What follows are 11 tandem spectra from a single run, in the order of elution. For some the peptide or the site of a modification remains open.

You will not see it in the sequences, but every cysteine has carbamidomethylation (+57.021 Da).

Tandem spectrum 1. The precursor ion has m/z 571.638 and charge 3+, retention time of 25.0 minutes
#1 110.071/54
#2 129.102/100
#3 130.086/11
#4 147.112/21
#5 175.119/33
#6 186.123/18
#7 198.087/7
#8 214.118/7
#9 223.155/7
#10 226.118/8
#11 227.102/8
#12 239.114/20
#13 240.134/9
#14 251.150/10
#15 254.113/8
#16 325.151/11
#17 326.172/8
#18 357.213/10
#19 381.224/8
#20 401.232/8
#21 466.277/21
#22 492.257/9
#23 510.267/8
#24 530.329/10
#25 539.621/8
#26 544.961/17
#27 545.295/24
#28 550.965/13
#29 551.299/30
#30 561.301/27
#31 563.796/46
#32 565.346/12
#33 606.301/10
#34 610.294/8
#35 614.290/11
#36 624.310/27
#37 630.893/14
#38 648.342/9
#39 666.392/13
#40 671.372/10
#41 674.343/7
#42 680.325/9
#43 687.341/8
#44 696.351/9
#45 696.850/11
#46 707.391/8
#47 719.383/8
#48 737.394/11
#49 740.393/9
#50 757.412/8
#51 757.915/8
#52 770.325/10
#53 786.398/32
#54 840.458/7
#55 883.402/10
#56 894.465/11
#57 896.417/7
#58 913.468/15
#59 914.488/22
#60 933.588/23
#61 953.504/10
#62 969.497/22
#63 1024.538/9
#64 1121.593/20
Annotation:
  110.071 imm H
  129.102 y(1)-H2O
  130.086 y(1)-NH3
  147.112 y(1)
  239.114 b(2)
  357.213 y(3)-NH3
  492.257 b(5)-H2O
  510.267 b(5)
  606.301 b(6)-H2O
  624.310 b(6)
  719.383 b(7)-H2O
  737.394 b(7)
Candidate: HTGTLNIKDVD[Methyl]MNIK - speculative; or HTGTLNIKD[Methyl]VDMNIK - speculative
The peaks do not settle the modification site.
Observed mass: 1711.892 Da

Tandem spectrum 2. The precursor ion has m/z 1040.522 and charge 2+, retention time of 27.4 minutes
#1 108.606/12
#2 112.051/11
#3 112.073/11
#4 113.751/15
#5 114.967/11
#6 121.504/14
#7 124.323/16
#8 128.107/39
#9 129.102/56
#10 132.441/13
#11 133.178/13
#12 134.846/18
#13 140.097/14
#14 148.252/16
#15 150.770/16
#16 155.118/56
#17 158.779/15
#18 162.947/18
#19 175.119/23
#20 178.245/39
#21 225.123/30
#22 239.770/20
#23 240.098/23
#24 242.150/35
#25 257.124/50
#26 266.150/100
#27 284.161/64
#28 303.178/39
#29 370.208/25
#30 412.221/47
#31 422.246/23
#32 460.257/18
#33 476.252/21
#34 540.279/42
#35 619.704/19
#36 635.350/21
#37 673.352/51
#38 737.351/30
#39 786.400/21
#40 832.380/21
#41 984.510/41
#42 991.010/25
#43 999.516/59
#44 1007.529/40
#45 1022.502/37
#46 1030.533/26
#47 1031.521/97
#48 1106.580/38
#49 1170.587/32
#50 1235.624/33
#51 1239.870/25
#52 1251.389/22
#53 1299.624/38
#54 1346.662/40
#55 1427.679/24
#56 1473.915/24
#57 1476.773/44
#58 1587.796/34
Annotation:
  128.107 a(1)
  129.102 y(1)-H2O
  266.150 b(2)-H2O
  284.161 b(2)
  370.208 QQL internal
  412.221 b(3)
  422.246 y(3)
  540.279 b(4)
  635.350 b(5)-H2O
  673.352 y(6)-CH4SO
  737.351 y(6)
  1031.521 precursor-H2O(2+)
  1106.580 y(10)-CH4SO
  1170.587 y(10)
  1235.624 y(11)-CH4SO
  1299.624 y(11)
  1427.679 y(12)
  1476.773 y(13)-CH4SO
Candidate: [Acetyl]-LQQQLQETGFKGEEM[Oxidation]KK - fair
Observed mass: 2079.029 Da

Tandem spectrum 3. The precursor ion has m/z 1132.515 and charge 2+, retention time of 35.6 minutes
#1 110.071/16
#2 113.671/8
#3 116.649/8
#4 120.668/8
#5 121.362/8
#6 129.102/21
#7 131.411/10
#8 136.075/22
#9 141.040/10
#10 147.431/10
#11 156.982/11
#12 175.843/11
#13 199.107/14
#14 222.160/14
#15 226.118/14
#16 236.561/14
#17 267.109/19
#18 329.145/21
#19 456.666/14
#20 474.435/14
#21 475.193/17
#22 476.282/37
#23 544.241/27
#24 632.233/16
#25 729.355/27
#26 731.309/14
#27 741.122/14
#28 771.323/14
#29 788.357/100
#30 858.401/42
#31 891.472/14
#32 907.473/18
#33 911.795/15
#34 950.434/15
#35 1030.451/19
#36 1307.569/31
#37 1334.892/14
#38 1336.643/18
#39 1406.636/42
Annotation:
  110.071 imm H
  129.102 y(1)-H2O
  136.075 imm Y
  267.109 HE internal
  544.241 y(5)
  729.355 b(6)
  771.323 y(7)-NH3
  788.357 y(7)
  858.401 b(7)
  1030.451 y(10)
  1307.569 y(13)
  1406.636 y(14)
Candidate: LISDYHEVGGYGNAPFN[Ammonia-loss]NGEK - speculative; or LISDYHEVGGYGNAPFNN[Ammonia-loss]GEK - speculative
The peaks do not settle the modification site.
Observed mass: 2263.015 Da

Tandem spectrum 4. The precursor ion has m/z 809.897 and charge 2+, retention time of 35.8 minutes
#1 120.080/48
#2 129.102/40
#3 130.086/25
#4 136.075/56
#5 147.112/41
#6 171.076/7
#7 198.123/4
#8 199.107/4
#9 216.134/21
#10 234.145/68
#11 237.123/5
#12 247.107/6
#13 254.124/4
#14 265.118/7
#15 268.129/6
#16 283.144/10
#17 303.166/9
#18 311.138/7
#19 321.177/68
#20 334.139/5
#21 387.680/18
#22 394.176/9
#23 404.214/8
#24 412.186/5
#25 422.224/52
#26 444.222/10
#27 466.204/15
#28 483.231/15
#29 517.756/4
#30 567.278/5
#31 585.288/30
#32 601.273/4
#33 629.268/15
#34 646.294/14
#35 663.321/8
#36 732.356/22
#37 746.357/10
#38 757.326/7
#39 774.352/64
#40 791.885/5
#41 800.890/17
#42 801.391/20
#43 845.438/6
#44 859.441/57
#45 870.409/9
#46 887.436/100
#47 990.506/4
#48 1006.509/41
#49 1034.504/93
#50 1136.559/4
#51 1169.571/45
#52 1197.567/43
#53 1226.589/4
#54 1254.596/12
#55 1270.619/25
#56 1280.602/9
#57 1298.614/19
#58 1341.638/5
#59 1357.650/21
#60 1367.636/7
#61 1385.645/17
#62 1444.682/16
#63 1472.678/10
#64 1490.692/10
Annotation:
  120.080 imm F
  129.102 y(1)-H2O
  130.086 y(1)-NH3
  136.075 imm Y
  147.112 y(1)
  216.134 y(2)-H2O
  234.145 y(2)
  237.123 YT-CO internal
  247.107 YT-H2O internal
  265.118 YT internal
  283.144 FY-CO internal
  303.166 y(3)-H2O
  311.138 FY internal
  321.177 y(3)
  387.680 b(6)(2+)
  394.176 FYT-H2O internal
  404.214 y(4)-H2O
  412.186 FYT internal
  422.224 y(4)
  444.222 b(7)(2+)
  466.204 b(4)-NH3
  483.231 b(4)
  517.756 b(8)(2+)
  567.278 y(5)-H2O
  585.288 y(5)
  629.268 b(5)-NH3
  646.294 b(5)
  732.356 y(6)
  746.357 a(6)
  757.326 b(6)-NH3
  774.352 b(6)
  800.890 precursor-H2O(2+)
  801.391 precursor-H2O(2+) isotope
  845.438 y(7)
  859.441 a(7)
  870.409 b(7)-NH3
  887.436 b(7)
  1006.509 a(8)
  1034.504 b(8)
  1136.559 y(9)
  1169.571 a(9)
  1197.567 b(9)
  1270.619 a(10)
  1280.602 b(10)-H2O
  1298.614 b(10)
  1357.650 a(11)
  1367.636 b(11)-H2O
  1385.645 b(11)
  1444.682 a(12)
  1472.678 b(12)
Candidate: [Glu->pyro-Glu]-ETNRYQIFYTSSK - fair
Observed mass: 1617.779 Da

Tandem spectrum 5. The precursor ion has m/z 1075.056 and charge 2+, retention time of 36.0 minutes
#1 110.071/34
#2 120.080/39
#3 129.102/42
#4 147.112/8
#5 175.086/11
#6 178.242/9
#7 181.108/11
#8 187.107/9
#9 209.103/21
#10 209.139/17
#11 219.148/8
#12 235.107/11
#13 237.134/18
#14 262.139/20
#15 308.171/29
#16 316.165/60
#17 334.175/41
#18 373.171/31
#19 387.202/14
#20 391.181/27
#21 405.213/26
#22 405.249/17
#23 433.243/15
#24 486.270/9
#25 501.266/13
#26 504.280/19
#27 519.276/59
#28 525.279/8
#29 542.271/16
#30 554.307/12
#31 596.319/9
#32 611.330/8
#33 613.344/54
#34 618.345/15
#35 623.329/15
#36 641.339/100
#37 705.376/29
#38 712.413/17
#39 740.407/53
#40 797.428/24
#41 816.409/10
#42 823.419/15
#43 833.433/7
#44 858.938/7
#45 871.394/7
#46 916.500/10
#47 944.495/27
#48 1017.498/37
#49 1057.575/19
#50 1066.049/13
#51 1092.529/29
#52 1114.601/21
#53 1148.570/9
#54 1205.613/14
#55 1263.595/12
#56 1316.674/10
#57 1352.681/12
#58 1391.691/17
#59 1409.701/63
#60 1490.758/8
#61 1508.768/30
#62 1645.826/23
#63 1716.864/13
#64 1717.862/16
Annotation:
  110.071 imm H
  120.080 imm F
  129.102 y(1)-H2O
  147.112 y(1)
  181.108 AH-CO internal
  187.107 b(2)
  209.103 AH internal
  209.139 HV-CO internal
  235.107 SF internal
  237.134 HV internal
  262.139 y(2)
  308.171 VAH internal
  316.165 b(3)-H2O
  334.175 b(3)
  373.171 y(3)-H2O
  391.181 y(3)
  405.213 SFVA internal
  405.249 a(4)
  433.243 b(4)
  486.270 b(5)-H2O
  501.266 y(4)-H2O
  504.280 b(5)
  519.276 y(4)
  613.344 a(6)
  618.345 y(5)
  623.329 b(6)-H2O
  641.339 b(6)
  705.376 y(6)
  712.413 a(7)
  740.407 b(7)
  797.428 b(8)
  816.409 y(7)-NH3
  823.419 y(14)(2+)
  833.433 y(7)
  858.938 y(15)(2+)
  916.500 a(9)
  944.495 b(9)
  1017.498 y(8)-H2O
  1057.575 b(10)
  1066.049 precursor-H2O(2+)
  1092.529 y(9)
  1114.601 b(11)
  1205.613 y(10)
  1316.674 b(12)
  1352.681 y(11)
  1391.691 y(12)-H2O
  1409.701 y(12)
  1490.758 y(13)-H2O
  1508.768 y(13)
  1645.826 y(14)
  1716.864 y(15)
  1717.862 y(15) isotope
Candidate: VSFVAHVGFLGW[Oxidation]QSVKEDK - good
Calculated mass: 2148.1004 Da
Observed mass: 2148.097 Da

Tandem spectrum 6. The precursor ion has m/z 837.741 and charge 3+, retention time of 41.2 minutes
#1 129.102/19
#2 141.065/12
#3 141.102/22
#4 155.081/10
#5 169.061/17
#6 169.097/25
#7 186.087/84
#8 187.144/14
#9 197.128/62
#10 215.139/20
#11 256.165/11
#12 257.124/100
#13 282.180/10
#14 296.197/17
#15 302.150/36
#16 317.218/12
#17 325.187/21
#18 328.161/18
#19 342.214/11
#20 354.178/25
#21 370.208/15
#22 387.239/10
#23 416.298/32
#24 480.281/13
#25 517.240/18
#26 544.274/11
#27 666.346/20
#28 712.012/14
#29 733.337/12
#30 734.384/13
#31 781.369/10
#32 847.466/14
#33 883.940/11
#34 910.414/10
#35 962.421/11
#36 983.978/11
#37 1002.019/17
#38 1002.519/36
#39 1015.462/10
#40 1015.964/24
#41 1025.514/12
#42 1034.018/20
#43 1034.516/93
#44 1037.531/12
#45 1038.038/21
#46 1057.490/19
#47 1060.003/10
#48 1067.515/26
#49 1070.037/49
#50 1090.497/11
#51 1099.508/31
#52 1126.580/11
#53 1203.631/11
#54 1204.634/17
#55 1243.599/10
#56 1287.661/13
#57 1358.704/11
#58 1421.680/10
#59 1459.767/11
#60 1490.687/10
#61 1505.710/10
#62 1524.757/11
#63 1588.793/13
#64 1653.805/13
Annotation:
  129.102 y(1)-H2O
  187.144 a(2)
  197.128 b(2)-H2O
  215.139 b(2)
  296.197 b(3)-H2O
  317.218 y(3)
  480.281 y(4)
  666.346 y(6)
  733.337 y(19)(3+)
  781.369 y(7)
  910.414 y(8)
  1015.462 y(17)(2+)
  1015.964 y(17)(2+) isotope
  1057.490 y(9)
  1090.497 y(19)-H2O(2+)
  1099.508 y(19)(2+)
Candidate: ITVPAGQYIM[Dioxidation]YGKFEDGEYGIK - tentative
Observed mass: 2510.201 Da

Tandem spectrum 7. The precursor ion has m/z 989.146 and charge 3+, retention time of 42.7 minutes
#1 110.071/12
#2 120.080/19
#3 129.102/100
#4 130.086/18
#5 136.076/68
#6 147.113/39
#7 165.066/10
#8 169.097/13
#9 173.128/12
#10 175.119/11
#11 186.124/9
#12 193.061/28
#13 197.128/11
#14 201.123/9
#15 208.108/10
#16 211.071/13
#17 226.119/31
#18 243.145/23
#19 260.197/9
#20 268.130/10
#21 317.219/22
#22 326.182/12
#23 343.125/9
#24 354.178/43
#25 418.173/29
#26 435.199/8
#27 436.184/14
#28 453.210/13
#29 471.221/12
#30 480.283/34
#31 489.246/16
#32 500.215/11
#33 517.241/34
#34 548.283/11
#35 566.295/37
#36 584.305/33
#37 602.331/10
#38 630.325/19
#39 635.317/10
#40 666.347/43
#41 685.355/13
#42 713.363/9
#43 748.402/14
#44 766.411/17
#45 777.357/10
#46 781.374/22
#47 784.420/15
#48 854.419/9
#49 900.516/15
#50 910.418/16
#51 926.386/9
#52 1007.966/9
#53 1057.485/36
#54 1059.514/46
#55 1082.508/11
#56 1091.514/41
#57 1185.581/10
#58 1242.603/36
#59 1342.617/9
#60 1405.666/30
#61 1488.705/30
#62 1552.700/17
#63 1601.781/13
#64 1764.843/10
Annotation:
  120.080 imm F
  129.102 y(1)-H2O
  130.086 y(1)-NH3
  136.076 imm Y
  147.113 y(1)
  169.097 PA internal
  173.128 TV-CO internal
  186.124 GK internal
  197.128 VP internal
  201.123 TV internal
  211.071 b(2)-H2O
  226.119 PAG internal
  243.145 NK internal
  260.197 y(2)
  317.219 y(3)
  343.125 b(3)
  354.178 PAGQ internal
  453.210 b(4)-H2O
  471.221 b(4)
  480.283 y(4)
  517.241 PAGQY internal
  566.295 b(5)-H2O
  584.305 b(5)
  630.325 PAGQYI internal
  666.347 y(6)
  685.355 b(6)
  766.411 b(7)-H2O
  781.374 y(7)
  784.420 b(7)
  910.418 y(8)
  1057.485 y(9)
  1059.514 y(19)-CH4SO(2+)
  1082.508 y(19)-H2O(2+)
  1091.514 y(19)(2+)
  1185.581 y(10)
  1242.603 y(11)
  1405.666 y(12)
  1488.705 y(13)-CH4SO
  1552.700 y(13)
  1601.781 y(14)-CH4SO
  1764.843 y(15)-CH4SO
Candidate: [Acetyl]-EGNKITVPAGQYIM[Oxidation]YGKFEDGEYGIK - good
Calculated mass: 2964.4215 Da
Observed mass: 2964.416 Da

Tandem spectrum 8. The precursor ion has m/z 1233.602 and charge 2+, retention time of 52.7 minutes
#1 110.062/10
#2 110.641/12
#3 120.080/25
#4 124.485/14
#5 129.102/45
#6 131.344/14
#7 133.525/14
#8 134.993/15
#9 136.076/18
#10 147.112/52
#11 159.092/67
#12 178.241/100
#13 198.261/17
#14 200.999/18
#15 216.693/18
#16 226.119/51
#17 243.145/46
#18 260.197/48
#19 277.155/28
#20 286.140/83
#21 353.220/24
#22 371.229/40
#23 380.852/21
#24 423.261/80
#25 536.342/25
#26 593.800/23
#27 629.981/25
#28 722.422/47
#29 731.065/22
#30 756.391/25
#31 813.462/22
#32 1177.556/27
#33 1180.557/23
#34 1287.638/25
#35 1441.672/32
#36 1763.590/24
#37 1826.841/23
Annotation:
  120.080 imm F
  129.102 y(1)-H2O
  136.076 imm Y
  147.112 y(1)
  159.092 imm W
  243.145 NK internal
  260.197 y(2)
  277.155 LY internal
  286.140 b(3)
  423.261 y(3)
  536.342 y(4)
  722.422 y(5)
  756.391 b(7)
  1180.557 b(10)
  1441.672 b(12)
Candidate: LN[Deamidated]GINKDYNFFNSTDWLYLK - good
Calculated mass: 2465.1903 Da
Observed mass: 2465.189 Da

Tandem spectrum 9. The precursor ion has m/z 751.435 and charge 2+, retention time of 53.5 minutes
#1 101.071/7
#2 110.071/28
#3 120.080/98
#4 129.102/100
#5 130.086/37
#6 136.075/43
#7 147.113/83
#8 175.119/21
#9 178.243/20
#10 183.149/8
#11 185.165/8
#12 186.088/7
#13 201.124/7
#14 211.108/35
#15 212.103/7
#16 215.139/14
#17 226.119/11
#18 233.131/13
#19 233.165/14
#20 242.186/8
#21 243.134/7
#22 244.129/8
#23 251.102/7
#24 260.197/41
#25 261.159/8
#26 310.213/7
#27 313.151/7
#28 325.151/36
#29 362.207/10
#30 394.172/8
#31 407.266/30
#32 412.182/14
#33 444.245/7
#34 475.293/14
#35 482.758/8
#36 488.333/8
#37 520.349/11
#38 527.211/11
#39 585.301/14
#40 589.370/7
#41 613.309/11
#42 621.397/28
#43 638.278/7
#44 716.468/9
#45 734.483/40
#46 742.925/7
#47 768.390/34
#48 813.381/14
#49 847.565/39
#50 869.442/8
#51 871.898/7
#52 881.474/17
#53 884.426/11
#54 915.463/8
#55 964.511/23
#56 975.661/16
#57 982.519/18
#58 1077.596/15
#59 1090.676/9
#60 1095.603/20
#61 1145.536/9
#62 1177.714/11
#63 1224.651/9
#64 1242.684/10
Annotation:
  120.080 imm F
  129.102 y(1)-H2O
  130.086 y(1)-NH3
  147.113 y(1)
  211.108 b(2)
  215.139 IT internal
  233.165 LF-CO internal
  242.186 y(2)-H2O
  244.129 DK internal
  260.197 y(2)
  261.159 LF internal
  325.151 b(3)
  362.207 TLF internal
  394.172 b(4)-H2O
  407.266 y(3)
  412.182 b(4)
  444.245 SDKI internal
  475.293 ITLF internal
  482.758 b(9)-H2O(2+)
  488.333 y(8)(2+)
  520.349 y(4)
  527.211 b(5)
  621.397 y(5)
  638.278 b(6)-NH3
  716.468 y(6)-H2O
  734.483 y(6)
  742.925 precursor-NH3(2+)
  768.390 b(7)
  847.565 y(7)
  881.474 b(8)
  964.511 b(9)-H2O
  975.661 y(8)
  982.519 b(9)
  1077.596 b(10)-H2O
  1095.603 b(10)
  1177.714 y(10)
  1224.651 b(11)-H2O
  1242.684 b(11)
Candidate: IN[Ammonia-loss]NSDKIITLFIK - tentative; or INN[Ammonia-loss]SDKIITLFIK - speculative
The peaks do not settle the modification site.
Observed mass: 1500.855 Da

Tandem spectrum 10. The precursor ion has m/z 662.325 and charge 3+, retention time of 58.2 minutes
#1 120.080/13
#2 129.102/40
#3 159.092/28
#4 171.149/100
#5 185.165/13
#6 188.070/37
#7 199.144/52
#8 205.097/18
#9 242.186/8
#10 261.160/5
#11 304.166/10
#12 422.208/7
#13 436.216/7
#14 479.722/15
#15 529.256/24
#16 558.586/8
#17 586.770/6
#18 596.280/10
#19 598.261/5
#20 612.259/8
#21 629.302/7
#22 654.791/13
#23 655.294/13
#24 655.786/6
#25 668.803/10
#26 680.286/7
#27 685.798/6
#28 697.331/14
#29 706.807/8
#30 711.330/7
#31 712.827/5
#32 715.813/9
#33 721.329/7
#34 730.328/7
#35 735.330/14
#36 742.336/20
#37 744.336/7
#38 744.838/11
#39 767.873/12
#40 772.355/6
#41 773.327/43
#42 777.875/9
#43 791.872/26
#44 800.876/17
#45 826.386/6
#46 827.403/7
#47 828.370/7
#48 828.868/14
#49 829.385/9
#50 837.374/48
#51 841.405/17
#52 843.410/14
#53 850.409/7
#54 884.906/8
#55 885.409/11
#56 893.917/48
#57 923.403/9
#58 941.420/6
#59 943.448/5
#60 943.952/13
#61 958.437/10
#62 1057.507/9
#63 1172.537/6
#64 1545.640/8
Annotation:
  120.080 imm F
  159.092 imm W
  171.149 a(2)
  199.144 b(2)
  205.097 y(1)
  242.186 IK internal
  261.160 LF internal
  304.166 y(2)
  558.586 y(13)(3+)
  596.280 y(14)(3+)
  629.302 y(15)(3+)
  654.791 b(11)(2+)
  655.294 b(11)(2+) isotope
  711.330 b(12)(2+)
  767.873 b(13)(2+)
  828.370 y(13)-H2O(2+)
  828.868 y(13)-NH3(2+)
  837.374 y(13)(2+)
  841.405 b(14)(2+)
  884.906 y(14)-H2O(2+)
  885.409 y(14)-NH3(2+)
  893.917 y(14)(2+)
  941.420 y(7)-NH3
  943.448 y(15)(2+)
  958.437 y(7)
  1057.507 y(8)
  1172.537 y(9)
  1545.640 y(12)
Candidate: VVIKDEEDVDQILFVW + a potassium ion in place of a proton (+37.956 Da) (site open) - good
Observed mass: 1983.953 Da

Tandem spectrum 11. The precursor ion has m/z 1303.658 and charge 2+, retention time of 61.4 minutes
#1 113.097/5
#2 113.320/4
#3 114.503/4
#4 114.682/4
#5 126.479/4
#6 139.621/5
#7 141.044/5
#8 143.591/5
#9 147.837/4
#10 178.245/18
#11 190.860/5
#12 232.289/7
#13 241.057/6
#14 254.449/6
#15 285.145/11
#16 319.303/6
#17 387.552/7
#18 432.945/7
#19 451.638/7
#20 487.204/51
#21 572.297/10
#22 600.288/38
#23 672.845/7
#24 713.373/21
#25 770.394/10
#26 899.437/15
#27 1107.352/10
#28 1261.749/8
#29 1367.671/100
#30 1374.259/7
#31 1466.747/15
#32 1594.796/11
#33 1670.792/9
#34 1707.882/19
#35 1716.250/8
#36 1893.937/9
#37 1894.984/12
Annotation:
  285.145 b(2)
  487.204 b(4)
  572.297 a(5)
  600.288 b(5)
  713.373 b(6)
  770.394 b(7)
  899.437 b(8)
  1367.671 y(12)
  1466.747 y(13)
  1594.796 y(14)
  1707.882 y(15)
  1893.937 y(17)
Candidate: [Acetyl]-IESDLLGELQVPANAYYGVQTQR - tentative
Observed mass: 2605.301 Da

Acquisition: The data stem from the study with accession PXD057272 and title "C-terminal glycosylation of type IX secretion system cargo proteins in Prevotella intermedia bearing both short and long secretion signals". The specimen is from Prevotella intermedia ATCC 25611 = DSM 20706. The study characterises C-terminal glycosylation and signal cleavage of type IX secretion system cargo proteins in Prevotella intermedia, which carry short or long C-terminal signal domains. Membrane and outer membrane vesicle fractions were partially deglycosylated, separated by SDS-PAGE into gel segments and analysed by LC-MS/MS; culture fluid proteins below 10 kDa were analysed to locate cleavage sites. Experimental condition: strain: ATCC 25611; medium: brain-heart infusion and tryptic soy broth with hemin, vitamin K and cysteine; time: 24 h growth. Digestion was done with trypsin. Acquisition was done on Orbitrap Fusion Lumos.